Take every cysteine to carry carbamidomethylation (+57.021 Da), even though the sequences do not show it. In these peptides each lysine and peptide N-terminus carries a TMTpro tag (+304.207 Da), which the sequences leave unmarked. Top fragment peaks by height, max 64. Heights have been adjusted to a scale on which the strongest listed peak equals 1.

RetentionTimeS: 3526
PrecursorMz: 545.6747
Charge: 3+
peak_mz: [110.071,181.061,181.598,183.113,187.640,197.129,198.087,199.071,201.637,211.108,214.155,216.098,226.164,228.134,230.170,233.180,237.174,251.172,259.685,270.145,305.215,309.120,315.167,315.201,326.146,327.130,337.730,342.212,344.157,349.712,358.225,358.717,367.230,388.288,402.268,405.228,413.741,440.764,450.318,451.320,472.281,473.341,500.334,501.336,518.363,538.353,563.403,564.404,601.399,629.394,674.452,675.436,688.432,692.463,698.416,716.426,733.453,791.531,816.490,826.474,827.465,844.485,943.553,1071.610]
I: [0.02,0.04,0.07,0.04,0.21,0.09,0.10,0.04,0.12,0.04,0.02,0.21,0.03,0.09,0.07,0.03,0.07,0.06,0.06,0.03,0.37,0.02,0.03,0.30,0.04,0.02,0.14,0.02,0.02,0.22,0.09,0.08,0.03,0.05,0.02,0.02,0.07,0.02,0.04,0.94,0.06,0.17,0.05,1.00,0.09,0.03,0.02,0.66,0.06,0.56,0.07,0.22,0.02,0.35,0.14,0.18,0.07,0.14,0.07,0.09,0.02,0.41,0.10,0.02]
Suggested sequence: PVQSQVQLK
Probability correct: 99%
Modified residues: only the fixed ones
Elemental formula: C61[13C]14H129N15[15N]4O20
Calculated mass: 1634.0012 Da
Error: +0.6 ppm
Cleavages seen: 8 of 8
From protein: Ornithine transcarbamylase, mitochondrial (Otc, P11725)
Protein positions: 30-38
Order not shown by the fragments: none
Annotated peaks: 198.09 = internal-QS-H2O; 216.10 = internal-QS; 226.16 = y1²⁺; 228.13 = internal-VQ; 305.22 = whole tag; 315.17 = internal-VQS; 326.15 = internal-QSQ-H2O; 344.16 = internal-QSQ; 402.27 = b1; 451.32 = y1; 473.34 = a2; 501.34 = b2; 564.40 = y2; 601.40 = a3; 629.39 = b3; 674.45 = y3-H2O; 675.44 = y3-NH3; 688.43 = a4; 692.46 = y3; 698.42 = b4-H2O; 716.43 = b4; 791.53 = y4; 816.49 = a5; 826.47 = b5-H2O; 827.47 = b5-NH3; 844.49 = b5; 943.55 = b6; 1071.61 = b7

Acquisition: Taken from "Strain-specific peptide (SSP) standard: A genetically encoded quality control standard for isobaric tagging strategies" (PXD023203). The analysed material came from Mus musculus. Conditions of this sample: material: liver; mixed channels: liver from 8 mouse strains (129S1/SvImJ, A/J, C57BL/6J, CAST/EiJ, NOD/ShiLtJ, NZO/HlLtJ, PWK/PhJ, WSB/EiJ). The protease used was trypsin. Peptides were fragmented with HCD and the spectra were recorded on Orbitrap Eclipse.